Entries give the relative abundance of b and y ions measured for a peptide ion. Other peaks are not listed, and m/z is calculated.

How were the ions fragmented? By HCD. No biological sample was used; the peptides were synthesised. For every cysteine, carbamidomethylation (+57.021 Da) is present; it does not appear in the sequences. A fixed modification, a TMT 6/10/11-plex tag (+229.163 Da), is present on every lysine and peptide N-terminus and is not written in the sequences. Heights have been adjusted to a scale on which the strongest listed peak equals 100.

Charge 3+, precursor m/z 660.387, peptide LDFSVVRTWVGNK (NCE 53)
[343.254,35] [b(1)]
[376.276,31] [y(1)]
[458.281,100] [b(2)]
[490.319,7] [y(2)]
[547.340,30] [y(3)]
[605.350,26] [b(3)]
[646.409,10] [y(4)]
[692.382,44] [b(4)]
[791.450,15] [b(5)]
[832.488,3] [y(5)]
[890.518,7] [b(6)]
[933.536,2] [y(6)]

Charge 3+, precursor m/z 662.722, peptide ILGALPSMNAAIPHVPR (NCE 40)
[175.119,12] [y(1)]
[254.653,13] [y(4)^2+]
[272.172,30] [y(2)]
[303.180,15] [y(5)^2+]
[343.254,21] [b(1)]
[371.240,14] [y(3)]
[456.338,12] [b(2)]
[508.299,12] [y(4)]
[513.360,32] [b(3)]
[584.397,100] [b(4)]
[605.352,83] [y(5)]
[697.481,97] [b(5)]
[718.436,12] [y(6)]
[789.473,16] [y(7)]
[860.510,10] [y(8)]
[881.566,16] [b(7)]
[974.553,10] [y(9)]
[1105.594,4] [y(10)]
[1192.625,3] [y(11)]
[1289.678,3] [y(12)]

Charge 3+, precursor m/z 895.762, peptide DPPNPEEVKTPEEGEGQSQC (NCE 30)
[179.048,39] [y(1)]
[307.107,15] [y(2)]
[345.197,72] [b(1)]
[394.139,16] [y(3)]
[442.250,7] [b(2)]
[579.219,6] [y(5)]
[653.346,36] [b(4)]
[732.909,100] [b(9)^2+]
[765.283,4] [y(7)]
[783.432,100] [b(10)^2+]
[879.441,6] [b(6)]
[894.326,3] [y(8)]
[961.001,32] [b(13)^2+]
[989.512,8] [b(14)^2+]
[1008.484,11] [b(7)]
[1054.033,30] [b(15)^2+]
[1082.544,15] [b(16)^2+]
[1107.552,6] [b(8)]
[1120.421,14] [y(10)]
[1146.573,34] [b(17)^2+]
[1171.044,5] [y(19)^2+]
[1190.089,11] [b(18)^2+]
[1221.469,6] [y(11)]
[1254.119,9] [b(19)^2+]
[1578.727,4] [y(12)]

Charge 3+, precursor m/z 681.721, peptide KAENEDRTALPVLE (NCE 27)
[148.060,30] [y(1)]
[261.145,74] [y(2)]
[394.258,13] [b(3)^2+]
[457.266,26] [y(4)]
[515.800,9] [b(5)^2+]
[573.314,17] [b(6)^2+]
[737.407,13] [b(9)^2+]
[793.949,61] [b(10)^2+]
[842.475,13] [b(11)^2+]
[892.009,100] [b(12)^2+]
[898.536,4] [y(8)]
[948.551,17] [b(13)^2+]

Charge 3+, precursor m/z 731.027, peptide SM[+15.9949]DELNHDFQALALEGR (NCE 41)
[175.119,47] [y(1)]
[232.140,100] [y(2)]
[317.202,39] [b(1)]
[361.183,19] [y(3)]
[464.238,6] [b(2)]
[474.267,22] [y(4)]
[536.750,6] [b(7)^2+]
[545.304,51] [y(5)]
[579.265,33] [b(3)]
[594.264,35] [b(8)^2+]
[628.823,6] [y(11)^2+]
[658.388,52] [y(6)]
[667.798,9] [b(9)^2+]
[685.844,3] [y(12)^2+]
[708.307,44] [b(4)]
[729.425,88] [y(7)]
[731.827,8] [b(10)^2+]
[767.346,3] [b(11)^2+]
[821.391,19] [b(5)]
[857.484,43] [y(8)]
[935.434,32] [b(6)]
[1004.552,75] [y(9)]
[1119.579,47] [y(10)]
[1256.638,7] [y(11)]
[1370.681,3] [y(12)]

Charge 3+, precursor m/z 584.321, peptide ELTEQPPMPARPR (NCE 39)
[175.119,12] [y(1)]
[272.172,18] [y(2)]
[298.685,25] [y(5)^2+]
[359.213,31] [b(1)]
[364.205,4] [y(6)^2+]
[412.732,34] [y(7)^2+]
[461.258,76] [y(8)^2+]
[472.297,45] [b(2)]
[499.310,4] [y(4)]
[525.287,8] [y(9)^2+]
[573.345,62] [b(3)]
[596.363,53] [y(5)]
[640.332,4] [y(11)^2+]
[696.874,10] [y(12)^2+]
[702.387,100] [b(4)]
[727.403,14] [y(6)]
[740.395,3] [b(11)^2+]
[824.456,55] [y(7)]
[830.446,87] [b(5)]
[921.509,31] [y(8)]

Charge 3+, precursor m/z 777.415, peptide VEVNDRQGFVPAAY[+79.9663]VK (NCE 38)
[329.239,50] [b(1)]
[376.276,67] [y(1)]
[395.209,8] [y(4)^2+]
[430.728,6] [y(5)^2+]
[458.281,31] [b(2)]
[471.764,31] [b(6)^2+]
[475.344,23] [y(2)]
[479.254,43] [y(6)^2+]
[557.350,11] [b(3)]
[564.304,14] [b(8)^2+]
[637.838,62] [b(9)^2+]
[671.393,14] [b(4)]
[687.372,95] [b(10)^2+]
[718.374,15] [y(3)]
[735.899,11] [b(11)^2+]
[771.417,45] [b(12)^2+]
[772.913,56] [y(11)^2+]
[786.419,54] [b(5)]
[789.411,34] [y(4)]
[806.936,14] [b(13)^2+]
[860.448,19] [y(5)]
[928.451,9] [b(14)^2+]
[936.982,12] [y(14)^2+]
[957.501,100] [y(6)]
[977.985,7] [b(15)^2+]
[1001.503,10] [y(15)^2+]
[1056.569,6] [y(7)]
[1373.737,13] [b(10)]

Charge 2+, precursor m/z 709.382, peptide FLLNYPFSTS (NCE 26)
[207.098,6] [y(2)]
[294.130,3] [y(3)]
[377.239,1] [b(1)]
[490.323,4] [b(2)]
[538.251,19] [y(5)]
[603.407,8] [b(3)]
[701.314,3] [y(6)]
[717.450,45] [b(4)]
[880.513,100] [b(5)]
[977.566,2] [b(6)]
[1124.634,27] [b(7)]
[1211.666,10] [b(8)]

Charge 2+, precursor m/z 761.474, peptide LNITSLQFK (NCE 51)
[343.254,73] [b(1)]
[376.276,23] [y(1)]
[457.297,100] [b(2)]
[523.344,14] [y(2)]
[570.381,20] [b(3)]
[651.403,4] [y(3)]
[671.429,16] [b(4)]
[758.461,10] [b(5)]
[764.487,2] [y(4)]
[871.545,1] [b(6)]

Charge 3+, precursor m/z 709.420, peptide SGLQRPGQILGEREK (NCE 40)
[317.202,24] [b(1)]
[331.213,16] [y(3)^2+]
[374.224,20] [b(2)]
[376.276,100] [y(1)]
[386.237,26] [b(5)^2+]
[424.245,6] [y(5)^2+]
[480.787,5] [y(6)^2+]
[487.308,51] [b(3)]
[505.318,41] [y(2)]
[527.304,12] [b(8)^2+]
[537.329,6] [y(7)^2+]
[583.846,11] [b(9)^2+]
[615.366,38] [b(4)]
[661.419,17] [y(3)]
[668.899,6] [b(11)^2+]
[678.396,44] [y(10)^2+]
[733.420,16] [b(12)^2+]
[756.446,12] [y(11)^2+]
[771.467,12] [b(5)]
[790.462,11] [y(4)]
[811.470,13] [b(13)^2+]
[820.476,11] [y(12)^2+]
[847.484,13] [y(5)]
[875.992,12] [b(14)^2+]
[905.528,9] [y(14)^2+]
[925.542,6] [b(7)]
[960.568,22] [y(6)]
[1073.652,6] [y(7)]
[1355.784,56] [y(10)]
[1465.832,7] [b(12)]

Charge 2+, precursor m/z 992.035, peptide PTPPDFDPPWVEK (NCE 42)
[327.223,8] [b(1)]
[376.276,71] [y(1)]
[428.271,100] [b(2)]
[492.789,9] [y(6)^2+]
[505.318,45] [y(2)]
[525.323,1] [b(3)]
[604.387,30] [y(3)]
[737.403,27] [b(5)]
[790.466,15] [y(4)]
[884.472,4] [b(6)]
[887.519,32] [y(5)]
[984.572,82] [y(6)]
[999.498,30] [b(7)]

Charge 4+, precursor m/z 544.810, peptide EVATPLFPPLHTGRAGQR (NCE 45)
[175.119,60] [y(1)]
[303.178,3] [y(2)]
[359.213,55] [b(1)]
[364.872,2] [y(10)^3+]
[373.207,8] [y(7)^2+]
[431.236,14] [y(4)]
[441.736,19] [y(8)^2+]
[446.246,3] [y(12)^3+]
[458.281,65] [b(2)]
[498.278,10] [y(9)^2+]
[516.292,7] [y(14)^3+]
[529.318,87] [b(3)]
[546.805,66] [y(10)^2+]
[587.337,23] [y(5)]
[595.331,57] [y(11)^2+]
[630.366,100] [b(4)]
[644.359,4] [y(6)]
[668.865,11] [y(12)^2+]
[727.419,5] [b(5)]
[840.503,20] [b(6)]
[882.465,6] [y(8)]
[995.549,3] [y(9)]
[1092.602,4] [y(10)]

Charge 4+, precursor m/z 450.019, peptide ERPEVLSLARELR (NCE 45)
[175.119,92] [y(1)]
[258.161,19] [b(2)^2+]
[287.177,3] [y(4)^2+]
[288.203,80] [y(2)]
[306.687,5] [b(3)^2+]
[322.696,5] [y(5)^2+]
[359.213,29] [b(1)]
[371.208,100] [b(4)^2+]
[379.238,5] [y(6)^2+]
[417.246,23] [y(3)]
[420.742,34] [b(5)^2+]
[422.754,17] [y(7)^2+]
[460.944,6] [b(10)^3+]
[477.285,28] [b(6)^2+]
[479.296,20] [y(8)^2+]
[480.288,5] [y(12)^3+]
[503.958,1] [b(11)^3+]
[515.314,5] [b(2)]
[520.801,33] [b(7)^2+]
[528.830,13] [y(9)^2+]
[541.652,1] [b(12)^3+]
[573.347,1] [y(4)]
[577.343,8] [b(8)^2+]
[593.351,8] [y(10)^2+]
[612.367,3] [b(3)]
[612.861,6] [b(9)^2+]
[641.878,12] [y(11)^2+]
[757.468,1] [y(6)]
[840.478,8] [b(5)]
[844.500,3] [y(7)]
[953.562,4] [b(6)]
[957.584,2] [y(8)]
[1040.594,8] [b(7)]